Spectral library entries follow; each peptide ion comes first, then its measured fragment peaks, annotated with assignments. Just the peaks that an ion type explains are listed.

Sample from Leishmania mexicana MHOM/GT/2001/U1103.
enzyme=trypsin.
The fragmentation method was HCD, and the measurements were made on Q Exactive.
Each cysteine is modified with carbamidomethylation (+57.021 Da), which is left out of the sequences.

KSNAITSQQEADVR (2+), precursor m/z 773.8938
185.128 : 14 "int AI"
186.087 : 26 "int NA"
198.123 : 52 "b2-H2O"
199.108 : 13 "b2-NH3"
202.082 : 33 "int SN"
215.138 : 13 "int IT"
216.098 : 31 "int SQ"
216.134 : 20 "b2"
257.161 : 23 "y2-NH3"
258.109 : 23 "int QE"
273.119 : 122 "int SNA"
274.187 : 1000 "y2"
286.141 : 12 "int ADV"
299.170 : 55 "int NAI"
312.166 : 16 "b3-H2O"
313.150 : 72 "b3-NH3"
329.147 : 17 "int QEA"
330.178 : 23 "b3"
351.698 : 12 "b7^2+"
373.220 : 60 "a4"
383.201 : 22 "b4-H2O"
384.188 : 66 "b4-NH3"
386.204 : 19 "int SNAI"
401.214 : 81 "b4"
460.251 : 70 "y4"
486.300 : 119 "a5"
497.275 : 27 "b5-NH3"
514.299 : 58 "b5"
589.296 : 29 "y5"
597.326 : 15 "b6-H2O"
717.355 : 66 "y6"
845.419 : 97 "y7"
932.444 : 230 "y8"
1015.487 : 25 "y9-H2O"
1033.491 : 672 "y9"
1146.575 : 283 "y10"
1217.607 : 130 "y11"
1273.595 : 27 "b12"
1331.643 : 117 "y12"
1418.690 : 213 "y13"
Match probability: 0.99

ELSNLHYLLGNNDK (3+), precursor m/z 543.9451
199.180 : 196 "int LL-CO"
200.139 : 129 "int NL-CO"
202.082 : 381 "int SN"
215.139 : 872 "a2"
225.123 : 230 "b2-H2O"
227.175 : 109 "int LL"
228.134 : 111 "int NL"
243.134 : 101 "b2"
251.150 : 292 "int LH"
262.140 : 284 "y2"
273.135 : 193 "int HY-CO"
301.129 : 233 "int HY"
359.156 : 178 "y3-NH3"
376.183 : 275 "y3"
401.141 : 114 "int GNND"
426.198 : 109 "b4-H2O"
452.227 : 275 "int SNLH"
473.198 : 113 "y4-NH3"
490.223 : 157 "y4"
530.220 : 212 "y5-NH3"
537.273 : 106 "y9^2+"
539.282 : 115 "b5-H2O"
547.247 : 1000 "y5"
643.306 : 114 "y6-NH3"
660.328 : 639 "y6"
773.414 : 355 "y7"
839.407 : 207 "b7-H2O"
936.477 : 472 "y8"
1073.536 : 112 "y9"
Match probability: 0.99

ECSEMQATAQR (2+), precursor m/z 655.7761
189.087 : 27 "int SE-CO"
199.071 : 428 "int SE-H2O"
200.103 : 57 "int QA"
217.082 : 389 "int SE"
248.069 : 31 "int CS"
260.105 : 151 "int MQ"
262.086 : 113 "a2"
272.070 : 402 "b2-H2O"
283.142 : 42 "int QAT-H2O"
286.151 : 162 "y2-NH3"
290.081 : 203 "b2"
301.150 : 43 "int QAT"
303.176 : 182 "y2"
330.113 : 39 "int SEM-H2O"
348.122 : 57 "int SEM"
357.188 : 107 "y3-NH3"
359.102 : 288 "b3-H2O"
374.215 : 290 "y3"
377.111 : 114 "b3"
458.234 : 58 "y4-NH3"
475.264 : 533 "y4"
488.145 : 196 "b4-H2O"
528.289 : 29 "y5-H2O"
529.278 : 57 "y5-NH3"
546.299 : 891 "y5"
674.356 : 928 "y6"
787.382 : 29 "y7-H2O"
788.373 : 98 "y7-NH3"
805.398 : 956 "y7"
916.432 : 57 "y8-H2O"
917.415 : 49 "y8-NH3"
934.441 : 421 "y8"
1003.467 : 93 "y9-H2O"
1021.472 : 1000 "y9"
Match probability: 0.99

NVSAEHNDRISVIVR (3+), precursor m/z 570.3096
186.124 : 1000 "a2"
214.119 : 174 "b2"
257.161 : 90 "y2-NH3"
274.188 : 32 "y2"
283.138 : 42 "b3-H2O"
387.271 : 48 "y3"
421.783 : 134 "y7^2+"
425.177 : 31 "b8-H2O^2+"
536.317 : 48 "y9^2+"
573.370 : 125 "y5"
596.331 : 104 "y10-NH3^2+"
604.847 : 331 "y10^2+"
660.362 : 38 "y11-H2O^2+"
669.367 : 105 "y11^2+"
704.888 : 195 "y12^2+"
739.396 : 42 "y13-H2O^2+"
739.890 : 121 "y13-NH3^2+"
748.404 : 861 "y13^2+"
825.533 : 51 "y7-NH3"
842.561 : 87 "y7"
940.558 : 40 "y8-NH3"
1054.595 : 160 "y9-NH3"
Match probability: 0.99

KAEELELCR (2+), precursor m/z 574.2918
183.113 : 83 "b2-NH3"
311.172 : 59 "b3-H2O"
318.123 : 84 "y2-NH3"
330.129 : 66 "int AEE"
372.177 : 56 "int EEL"
448.233 : 187 "y3"
577.277 : 209 "y4"
690.356 : 347 "y5"
801.384 : 59 "y6-H2O"
819.401 : 268 "y6"
930.447 : 72 "y7-H2O"
948.440 : 662 "y7"
1019.486 : 1000 "y8"
Match probability: 0.99